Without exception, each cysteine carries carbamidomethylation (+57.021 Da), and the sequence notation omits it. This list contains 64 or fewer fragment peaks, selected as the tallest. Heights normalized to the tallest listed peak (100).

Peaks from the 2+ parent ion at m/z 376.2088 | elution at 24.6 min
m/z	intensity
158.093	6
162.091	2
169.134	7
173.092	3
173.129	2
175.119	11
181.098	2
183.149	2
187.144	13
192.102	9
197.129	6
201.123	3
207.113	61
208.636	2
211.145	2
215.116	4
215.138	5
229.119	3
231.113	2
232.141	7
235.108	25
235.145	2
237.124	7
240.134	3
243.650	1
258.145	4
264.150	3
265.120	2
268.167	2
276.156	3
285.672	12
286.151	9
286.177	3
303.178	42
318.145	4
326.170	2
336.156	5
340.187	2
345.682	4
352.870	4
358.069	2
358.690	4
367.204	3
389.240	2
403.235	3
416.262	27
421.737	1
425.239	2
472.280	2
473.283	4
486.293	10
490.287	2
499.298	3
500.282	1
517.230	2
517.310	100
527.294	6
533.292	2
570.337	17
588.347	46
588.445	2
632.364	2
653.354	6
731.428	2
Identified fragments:
175.119 → y1
232.141 → y2
303.178 → y3
416.262 → y4
208.636 → y4(2+)
517.310 → y5
588.347 → y6
235.108 → b2
336.156 → b3
158.093 → y1-17
215.116 → y2-17
286.151 → y3-17
499.298 → y5-18
500.282 → y5-17
570.337 → y6-18
285.672 → y6-18(2+)
318.145 → b3-18
207.113 → a2
367.204 → precursor-18(2+)
173.092 → int AT
187.144 → int TI-28
197.129 → int TI-18
215.138 → int TI
268.167 → int ATI-18
286.177 → int ATI
Rank 1: YATIAGR (prob. 99%)
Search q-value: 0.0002 | Source protein: Thiazole synthase (thiG, O67926) | Location: 234-240 | Precursor neutral mass: 750.403 Da | Order taken from the database: none

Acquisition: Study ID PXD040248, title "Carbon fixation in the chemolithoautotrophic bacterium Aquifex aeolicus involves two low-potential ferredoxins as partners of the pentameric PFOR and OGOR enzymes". Derived from Aquifex aeolicus. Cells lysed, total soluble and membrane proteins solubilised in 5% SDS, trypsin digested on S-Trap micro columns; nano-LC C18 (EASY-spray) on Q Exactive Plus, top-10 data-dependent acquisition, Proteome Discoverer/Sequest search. Conditions of this sample: strain: VF5; material: cells; medium: SME mineral medium with H2/CO2 and thiosulfate; time: late exponential phase; extract: soluble fraction. Protease for the digest: trypsin. Fragmentation was done with HCD.